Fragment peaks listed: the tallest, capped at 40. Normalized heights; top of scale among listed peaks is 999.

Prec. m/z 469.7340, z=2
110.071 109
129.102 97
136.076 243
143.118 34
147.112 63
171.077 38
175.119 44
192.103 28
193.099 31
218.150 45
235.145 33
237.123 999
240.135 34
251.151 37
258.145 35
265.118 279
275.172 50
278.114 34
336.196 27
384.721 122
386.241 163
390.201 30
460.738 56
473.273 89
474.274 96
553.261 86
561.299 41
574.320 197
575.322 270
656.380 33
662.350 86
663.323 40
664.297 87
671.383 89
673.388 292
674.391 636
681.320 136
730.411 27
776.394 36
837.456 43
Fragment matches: y1+ = 147.11, y2+ = 218.15, y3+ = 275.17, y4+ = 390.20, y5+ = 553.26, y6+ = 681.32, b3+ = 258.15, b6+ = 664.30, y1-H2O+ = 129.10, y6-H2O+ = 663.32, y7-H2O+ = 776.39, b3-H2O+ = 240.14, Imm-Y = 136.08
Possible peptides:
1) SGIQYDGAK	very strong, 99%
Mods: none; Chemical formula: C40H63N11O15; Calculated mass: 937.4505 Da; Precursor error: +3.1 ppm; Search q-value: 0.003; Precursor neutral mass: 937.453 Da; Cleavage: one end was not made by the enzyme

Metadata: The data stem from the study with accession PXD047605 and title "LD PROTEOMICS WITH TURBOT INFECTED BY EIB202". The biological source of the sample is Scophthalmus maximus. Sample conditions: material: liver lipid droplets; time: 48 hours post-injection; treatment: PBS injection (control). The digestion used trypsin. The mass spectrometer used was Q Exactive HF, with HCD as the fragmentation method.